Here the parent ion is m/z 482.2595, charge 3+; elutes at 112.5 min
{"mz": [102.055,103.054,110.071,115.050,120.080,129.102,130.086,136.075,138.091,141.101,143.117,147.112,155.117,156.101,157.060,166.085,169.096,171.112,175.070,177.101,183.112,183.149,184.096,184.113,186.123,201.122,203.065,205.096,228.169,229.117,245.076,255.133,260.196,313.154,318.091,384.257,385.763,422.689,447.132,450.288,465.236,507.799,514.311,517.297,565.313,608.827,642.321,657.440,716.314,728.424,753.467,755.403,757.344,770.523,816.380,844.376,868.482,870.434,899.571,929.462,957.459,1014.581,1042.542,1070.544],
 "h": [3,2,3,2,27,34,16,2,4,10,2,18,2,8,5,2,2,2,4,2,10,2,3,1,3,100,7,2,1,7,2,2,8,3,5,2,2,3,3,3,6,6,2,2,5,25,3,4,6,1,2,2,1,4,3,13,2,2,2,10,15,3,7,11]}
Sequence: DLSDDELRQLLK
How sure: 0.99
PTMs: none; Monoisotopic mass: 1443.7569 Da; Mass error: -0.2 ppm; Intensity explained: 57%; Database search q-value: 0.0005; Protein match: HTH-type transcriptional regulator GlnR (glnR, P37582); Organism: Bacillus subtilis; Measured neutral mass: 1443.757 Da
Labelled peaks:
102.055	immonium E
129.102	y1-H2O
130.086	y1-NH3
147.112	y1
175.070	internal SD-CO
201.122	a2
203.065	internal SD
229.117	b2
245.076	internal DE
260.196	y2
318.091	internal SDD
385.763	y6^2
447.132	internal SDDE
450.288	y7^2
507.799	y8^2
565.313	y9^2
608.827	y10^2
657.440	y5
770.523	y6
899.571	y7
1014.581	y8

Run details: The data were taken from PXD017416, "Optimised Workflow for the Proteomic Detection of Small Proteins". Species: Bacillus subtilis subsp. subtilis str. 168. Conditions of this sample: strain: 168 trp+; material: cells (intracellular proteins); extract: Lys-C digest; method: Q Exactive, HCD. Precursors were fragmented using HCD.